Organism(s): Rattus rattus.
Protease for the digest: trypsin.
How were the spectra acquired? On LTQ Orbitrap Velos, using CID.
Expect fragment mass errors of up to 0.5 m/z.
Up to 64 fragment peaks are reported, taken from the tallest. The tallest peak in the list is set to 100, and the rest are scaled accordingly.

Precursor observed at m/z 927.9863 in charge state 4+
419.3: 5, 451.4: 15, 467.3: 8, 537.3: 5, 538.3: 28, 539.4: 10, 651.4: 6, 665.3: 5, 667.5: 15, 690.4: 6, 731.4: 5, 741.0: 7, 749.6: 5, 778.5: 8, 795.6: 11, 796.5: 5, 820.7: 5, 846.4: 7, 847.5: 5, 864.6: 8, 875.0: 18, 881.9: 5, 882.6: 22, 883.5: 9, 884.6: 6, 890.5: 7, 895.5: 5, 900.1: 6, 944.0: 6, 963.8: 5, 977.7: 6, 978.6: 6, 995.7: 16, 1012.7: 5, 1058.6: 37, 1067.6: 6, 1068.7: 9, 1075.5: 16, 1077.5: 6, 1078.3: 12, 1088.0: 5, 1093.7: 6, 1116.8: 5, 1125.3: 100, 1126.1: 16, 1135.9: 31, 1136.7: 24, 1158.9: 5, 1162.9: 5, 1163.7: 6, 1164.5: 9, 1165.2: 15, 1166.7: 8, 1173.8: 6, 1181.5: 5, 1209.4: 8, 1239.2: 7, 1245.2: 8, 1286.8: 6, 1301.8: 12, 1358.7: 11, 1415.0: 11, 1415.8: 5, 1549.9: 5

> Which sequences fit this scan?
[iTRAQ8plex]-GSNTC[Carbamidomethyl]ELVFEDC[Carbamidomethyl]K[iTRAQ8plex]VPAANILSQESK[iTRAQ8plex] (0.99)

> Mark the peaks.
451.4 [y1], 538.3 [y2], 667.5 [y3], 795.6 [y4], 882.6 [y5], 995.7 [y6], 1075.5 [b13^2], 778.5 [y4-NH3], 864.6 [y5-H2O], 977.7 [y6-H2O], 1164.5 [b15-H2O^2 or b15-NH3^2], 539.4 [y2+i], 883.5 [y5+i]

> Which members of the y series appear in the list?
y1, y2, y3, y4, y5 and y6.